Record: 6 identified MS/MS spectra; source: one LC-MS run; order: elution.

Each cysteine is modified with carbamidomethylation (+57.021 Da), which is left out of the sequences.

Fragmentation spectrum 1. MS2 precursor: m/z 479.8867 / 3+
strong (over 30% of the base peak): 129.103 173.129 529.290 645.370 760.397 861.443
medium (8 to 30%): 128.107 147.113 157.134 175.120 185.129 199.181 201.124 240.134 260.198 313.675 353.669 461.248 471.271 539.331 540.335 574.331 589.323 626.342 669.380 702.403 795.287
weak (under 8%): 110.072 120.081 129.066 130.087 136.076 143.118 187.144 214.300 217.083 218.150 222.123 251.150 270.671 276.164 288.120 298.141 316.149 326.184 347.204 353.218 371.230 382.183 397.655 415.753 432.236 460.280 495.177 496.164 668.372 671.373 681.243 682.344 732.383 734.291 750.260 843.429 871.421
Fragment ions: 175.120 [y1 +R]; 432.236 [y3 +AW]; 529.290 [y4 +P]; 626.342 [y5 +P]; 313.675 [y5 2+]; 495.177 [b4-H2O]; 496.164 [b4-NH3]; 681.243 [b7-NH3]; 795.287 [b8-NH3]; 397.655 [b8-H2O 2+]; 110.072 [immonium H]
Best hit: QCSHAGGNPPAWR [good, 90%]
Chemical formula: C60H88N22O18S
Bonds covered: 4 of 12
Neutral mass: 1436.638 Da
Stretches of unproven order: Q1-N8, A11-W12

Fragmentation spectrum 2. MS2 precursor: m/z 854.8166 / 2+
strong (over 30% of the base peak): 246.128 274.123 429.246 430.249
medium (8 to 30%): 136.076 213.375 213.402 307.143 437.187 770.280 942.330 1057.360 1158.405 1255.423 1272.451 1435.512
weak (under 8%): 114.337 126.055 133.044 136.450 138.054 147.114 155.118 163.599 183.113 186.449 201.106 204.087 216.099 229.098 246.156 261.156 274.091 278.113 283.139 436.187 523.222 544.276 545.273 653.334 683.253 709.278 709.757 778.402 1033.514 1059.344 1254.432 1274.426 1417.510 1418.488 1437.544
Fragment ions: 147.114 [y1 +K]; 307.143 [y2 +C]; 436.187 [y3 +E]; 523.222 [y4 +S]; 683.253 [y5 +C]; 770.280 [y6 +S]; 942.330 [y8 +GD]; 1057.360 [y9 +D]; 1158.405 [y10 +T]; 1272.451 [y11 +N]; 1435.512 [y12 +Y]; 274.123 [b2 +CL]; 437.187 [b3 +Y]; 1254.432 [y11-H2O]; 1417.510 [y12-H2O]; 1418.488 [y12-NH3]; 133.044 [a1]; 246.128 [a2]; 216.099 [int. NT]; 278.113 [int. YN]; 136.076 [immonium Y]
Best hit: CLYNTDGDSCSECK [firm, 99%]
Chemical formula: C65H101N19O29S3
Bonds covered: 11 of 13
Neutral mass: 1707.619 Da
Stretches of unproven order: C1-L2, G7-D8

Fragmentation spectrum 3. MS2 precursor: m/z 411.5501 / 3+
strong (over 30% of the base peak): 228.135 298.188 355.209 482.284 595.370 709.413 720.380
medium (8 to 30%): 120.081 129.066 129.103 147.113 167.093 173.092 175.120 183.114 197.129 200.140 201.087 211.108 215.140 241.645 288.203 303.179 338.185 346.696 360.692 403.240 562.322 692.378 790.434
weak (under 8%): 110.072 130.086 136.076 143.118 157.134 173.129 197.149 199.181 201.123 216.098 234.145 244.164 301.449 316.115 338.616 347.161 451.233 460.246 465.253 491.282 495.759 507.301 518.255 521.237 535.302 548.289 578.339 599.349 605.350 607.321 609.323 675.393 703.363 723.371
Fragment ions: 147.113 [y1 +K]; 491.282 [y4 +DKT]; 562.322 [y5 +A]; 675.393 [y6 +L]; 790.434 [y7 +D]; 460.246 [y8 2+ +E]; 495.759 [y9 2+ +A]; 129.103 [y1-H2O]; 130.086 [y1-NH3]; 451.233 [y8-H2O 2+]; 215.140 [a2]
Best hit: EIAEDLADKTK [good, 90%]
Chemical formula: C52H89N13O21
Bonds covered: 7 of 10
Neutral mass: 1231.628 Da
Stretches of unproven order: E1-I2, D8-T10

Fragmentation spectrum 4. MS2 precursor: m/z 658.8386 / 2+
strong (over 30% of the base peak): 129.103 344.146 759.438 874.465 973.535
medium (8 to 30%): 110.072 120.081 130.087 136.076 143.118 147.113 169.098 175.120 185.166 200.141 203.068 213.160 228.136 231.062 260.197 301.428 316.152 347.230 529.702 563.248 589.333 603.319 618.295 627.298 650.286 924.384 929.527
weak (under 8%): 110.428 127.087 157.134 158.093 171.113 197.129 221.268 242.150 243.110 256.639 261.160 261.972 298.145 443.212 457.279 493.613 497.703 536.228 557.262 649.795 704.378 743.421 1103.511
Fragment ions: 147.113 [y1 +K]; 260.197 [y2 +I]; 347.230 [y3 +S]; 589.333 [y5 +NQ]; 759.438 [y7 +GL]; 874.465 [y8 +D]; 973.535 [y9 +V]; 231.062 [b2 +DD]; 344.146 [b3 +L]; 443.212 [b4 +V]; 129.103 [y1-H2O]; 130.087 [y1-NH3]; 457.279 [y4-H2O]; 203.068 [a2]; 316.152 [a3]; 143.118 [int. GL-CO]; 171.113 [int. GL]; 185.166 [int. LV-CO]; 200.141 [int. LN-CO]; 213.160 [int. LV]; 228.136 [int. LN]; 243.110 [int. NQ]
Best hit: DDLVDGLNQSIK [firm, 99%]
Chemical formula: C55H93N15O22
Bonds covered: 8 of 11
Neutral mass: 1315.663 Da
Stretches of unproven order: G6-L7, N8-Q9

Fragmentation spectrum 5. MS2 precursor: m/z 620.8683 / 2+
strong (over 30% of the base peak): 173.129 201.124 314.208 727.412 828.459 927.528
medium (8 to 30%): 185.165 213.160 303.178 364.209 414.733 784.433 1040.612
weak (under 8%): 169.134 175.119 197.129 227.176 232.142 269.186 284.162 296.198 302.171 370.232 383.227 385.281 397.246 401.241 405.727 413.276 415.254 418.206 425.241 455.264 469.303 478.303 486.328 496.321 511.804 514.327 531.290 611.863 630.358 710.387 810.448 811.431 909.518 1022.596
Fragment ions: 175.119 [y1 +R]; 232.142 [y2 +G]; 303.178 [y3 +A]; 418.206 [y4 +D]; 531.290 [y5 +L]; 630.358 [y6 +V]; 727.412 [y7 +P]; 364.209 [y7 2+]; 828.459 [y8 +T]; 414.733 [y8 2+]; 927.528 [y9 +V]; 1040.612 [y10 +L]; 201.124 [b2 +SL]; 314.208 [b3 +L]; 413.276 [b4 +V]; 514.327 [b5 +T]; 710.387 [y7-NH3]; 810.448 [y8-H2O]; 811.431 [y8-NH3]; 405.727 [y8-H2O 2+]; 909.518 [y9-H2O]; 455.264 [y9-H2O 2+]; 1022.596 [y10-H2O]; 511.804 [y10-H2O 2+]; 296.198 [b3-H2O]; 173.129 [a2]; 385.281 [a4]; 486.328 [a5]; 611.863 [prec-H2O 2+]; 169.134 [int. PV-CO]; 185.165 [int. LV-CO]; 197.129 [int. PV]; 213.160 [int. LV]; 227.176 [int. LL]; 397.246 [int. VTPV]; 425.241 [int. PVLD]
Best hit: SLLVTPVLDAGR [firm, 99%]
Chemical formula: C55H97N15O17
Bonds covered: 10 of 11
Neutral mass: 1239.722 Da
Stretches of unproven order: S1-L2

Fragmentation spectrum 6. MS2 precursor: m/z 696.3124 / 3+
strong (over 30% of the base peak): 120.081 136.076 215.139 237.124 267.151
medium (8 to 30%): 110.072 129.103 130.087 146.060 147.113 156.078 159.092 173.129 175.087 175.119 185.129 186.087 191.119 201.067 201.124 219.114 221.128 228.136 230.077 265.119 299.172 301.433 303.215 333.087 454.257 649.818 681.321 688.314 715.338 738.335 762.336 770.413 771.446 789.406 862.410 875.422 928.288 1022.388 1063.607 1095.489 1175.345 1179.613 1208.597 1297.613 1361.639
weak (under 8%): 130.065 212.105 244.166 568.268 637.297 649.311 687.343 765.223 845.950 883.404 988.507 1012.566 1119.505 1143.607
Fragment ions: 175.119 [y1 +R]; 303.215 [y2 +K]; 762.336 [y6]; 875.422 [y7 +L]; 988.507 [y8 +L]; 568.268 [y9 2+ +M[Oxidation]]; 1361.639 [y11 +PE]; 681.321 [y11 2+]; 267.151 [a2]; 333.087 [int. DGC]; 120.081 [immonium F]
Best hit: FFDGCVPEM[Oxidation]LLNDDDKR [good, 90%]
Chemical formula: C89H135N23O31S2
Bonds covered: 7 of 16
Neutral mass: 2085.915 Da
Stretches of unproven order: F1-V6, P7-E8, N12-D15

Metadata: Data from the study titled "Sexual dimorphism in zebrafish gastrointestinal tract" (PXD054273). Organism(s): Danio rerio. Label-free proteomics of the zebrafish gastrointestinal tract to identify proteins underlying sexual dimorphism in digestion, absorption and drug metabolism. Sample conditions: material: gastrointestinal tract. enzyme=trypsin. The mass spectrometer used was Q Exactive HF, with HCD as the fragmentation method.